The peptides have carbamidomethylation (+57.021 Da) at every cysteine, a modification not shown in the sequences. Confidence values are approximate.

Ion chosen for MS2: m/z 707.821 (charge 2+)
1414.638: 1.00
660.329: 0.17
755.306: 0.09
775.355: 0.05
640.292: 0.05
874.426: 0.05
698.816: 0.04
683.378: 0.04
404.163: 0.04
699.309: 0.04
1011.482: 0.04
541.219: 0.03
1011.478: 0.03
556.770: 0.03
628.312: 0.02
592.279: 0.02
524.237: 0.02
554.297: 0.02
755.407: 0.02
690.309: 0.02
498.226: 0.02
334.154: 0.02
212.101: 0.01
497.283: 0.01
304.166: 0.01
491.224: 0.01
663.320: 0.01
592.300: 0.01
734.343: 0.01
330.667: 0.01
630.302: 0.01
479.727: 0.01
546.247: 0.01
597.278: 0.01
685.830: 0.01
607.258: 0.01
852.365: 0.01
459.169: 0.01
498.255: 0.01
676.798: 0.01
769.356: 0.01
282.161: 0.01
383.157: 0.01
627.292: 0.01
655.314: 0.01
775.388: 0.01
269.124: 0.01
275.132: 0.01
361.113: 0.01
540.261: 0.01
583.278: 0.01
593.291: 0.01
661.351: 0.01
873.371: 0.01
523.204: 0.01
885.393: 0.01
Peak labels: y2 at 304.166 | y6 at 660.329 | y6(2+) at 330.667 | y7 at 775.355 | y8 at 874.426 | y9 at 1011.482 | y10(2+) at 556.770 | y11(2+) at 592.279 | b4 at 404.163 | b5 at 541.219 | b6 at 640.292 | b7 at 755.306 | b8 at 852.365 | y5-NH3 at 546.247 | y11-H2O(2+) at 583.278 | b5-H2O at 523.204 | parent-H2O(2+) at 698.816 | parent-NH3(2+) at 699.309 | parent at 1414.638
Possible identities:
  CAATHVDPTSAER	0.99
Modified residues: only the fixed ones | Elemental formula: C56H91N19O22S | Intensity explained: 76% | Protein's organism: Caulobacter vibrioides | Measured neutral mass: 1413.627 Da

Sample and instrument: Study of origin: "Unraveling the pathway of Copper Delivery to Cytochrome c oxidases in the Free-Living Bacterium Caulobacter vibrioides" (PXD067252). The origin of the sample is Caulobacter vibrioides NA1000. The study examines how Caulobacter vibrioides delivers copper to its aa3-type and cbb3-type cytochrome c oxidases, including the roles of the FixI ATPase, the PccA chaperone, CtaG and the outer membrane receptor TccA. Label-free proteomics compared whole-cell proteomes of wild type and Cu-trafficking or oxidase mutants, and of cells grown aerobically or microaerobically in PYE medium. Recorded for this sample: strain: NA1000; material: whole cells. Proteolysis was carried out with trypsin. The peptides were measured on timsTOF Pro.